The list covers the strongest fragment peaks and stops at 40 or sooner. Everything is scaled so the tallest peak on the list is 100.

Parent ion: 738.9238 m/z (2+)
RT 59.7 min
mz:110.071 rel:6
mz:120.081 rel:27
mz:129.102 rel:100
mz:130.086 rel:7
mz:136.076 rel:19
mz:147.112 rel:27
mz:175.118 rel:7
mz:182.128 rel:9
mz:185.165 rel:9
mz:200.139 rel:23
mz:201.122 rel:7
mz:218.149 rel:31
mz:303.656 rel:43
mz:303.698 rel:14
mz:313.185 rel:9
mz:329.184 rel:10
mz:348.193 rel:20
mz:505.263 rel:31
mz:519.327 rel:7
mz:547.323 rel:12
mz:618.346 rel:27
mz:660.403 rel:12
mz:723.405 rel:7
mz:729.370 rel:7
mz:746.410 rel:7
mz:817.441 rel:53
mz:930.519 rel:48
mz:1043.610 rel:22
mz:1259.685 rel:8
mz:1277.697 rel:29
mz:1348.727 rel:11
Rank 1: KASFLLAQLGTEAK, probability 99%
Theoretical neutral mass: 1475.8348 Da
Mass error: -1.2 ppm
Share of listed intensity explained: 84%
Taxon: Streptococcus mutans
Neutral mass: 1475.833 Da
Fragment ions:
129.10: y1-H2O
817.44: y8
930.52: y9
218.15: y2
505.26: y5
1277.70: y12
618.35: y6
120.08: Imm-F
147.11: y1
200.14: b2
1043.61: y10
348.19: SFL internal
660.40: b6
547.32: b5
1348.73: y13
329.18: y3-H2O
313.19: LAQ internal
182.13: b2-H2O
1259.69: b12
746.41: y7
201.12: y2-NH3
729.37: y7-NH3
130.09: y1-NH3
519.33: a5

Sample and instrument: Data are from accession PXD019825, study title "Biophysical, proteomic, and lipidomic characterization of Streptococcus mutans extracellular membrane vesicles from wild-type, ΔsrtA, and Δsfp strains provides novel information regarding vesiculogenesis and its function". This one is from Streptococcus mutans serotype C. Conditions of this sample: material: cytoplasmic membrane; medium: Terleckyj defined medium; genotype: wild type. Protease used: trypsin. MS/MS acquired on Q Exactive HF.